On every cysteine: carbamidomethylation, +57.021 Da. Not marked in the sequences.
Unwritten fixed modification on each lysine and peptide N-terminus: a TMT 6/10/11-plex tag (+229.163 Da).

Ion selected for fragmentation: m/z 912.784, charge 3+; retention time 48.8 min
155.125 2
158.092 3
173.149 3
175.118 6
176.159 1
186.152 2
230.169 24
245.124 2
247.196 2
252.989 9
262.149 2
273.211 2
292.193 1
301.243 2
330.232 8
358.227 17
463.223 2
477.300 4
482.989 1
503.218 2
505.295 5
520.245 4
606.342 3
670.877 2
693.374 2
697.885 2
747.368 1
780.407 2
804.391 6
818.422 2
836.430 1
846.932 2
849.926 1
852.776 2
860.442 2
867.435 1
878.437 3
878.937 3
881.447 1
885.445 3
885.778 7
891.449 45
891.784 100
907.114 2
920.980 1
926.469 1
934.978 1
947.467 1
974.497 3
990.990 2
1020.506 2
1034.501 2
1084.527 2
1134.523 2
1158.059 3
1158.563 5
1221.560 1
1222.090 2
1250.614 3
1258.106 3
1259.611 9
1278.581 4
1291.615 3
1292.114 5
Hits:
1. QFTSSSSM(ox)KGSCGIGGGIGGGSSR (prob. 0.99)
Modified residues: oxidation on M8 | Share of listed intensity explained: 72% | Bond coverage: 17 of 23 | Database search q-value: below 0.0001 | Neutral mass: 2735.330 Da | Order taken from the database: S7-M8, G13-I14, G16-I18, G20-S22
Fragment assignments: 175.118 (y1), 262.149 (y2), 463.223 (y5), 520.245 (y6), 747.368 (y9), 804.391 (y10), 974.497 (y12), 1134.523 (y13), 1221.560 (y14), 1278.581 (y15), 818.422 (y16(2+)), 358.227 (b1), 505.295 (b2), 606.342 (b3), 693.374 (b4), 780.407 (b5), 867.435 (b6), 158.092 (y1-NH3), 245.124 (y2-NH3), 503.218 (y6-NH3), 330.232 (a1), 477.300 (a2), 891.449 (p-CH4SO(3+)), 907.114 (p-NH3(3+)), 230.169 (cleaved tag), 891.784 (p-CH4SO(3+) 13C)

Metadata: The sample under study is from Mus musculus. Experimental condition: material: CD4+ T cell blasts; extract: streptavidin affinity purification; mixed: p110δ-AviTag vs control pull-down, unstimulated vs TCR-stimulated. The digesting enzyme was trypsin. The peptide ions were fragmented by HCD; the mass spectrometer was Q Exactive Plus.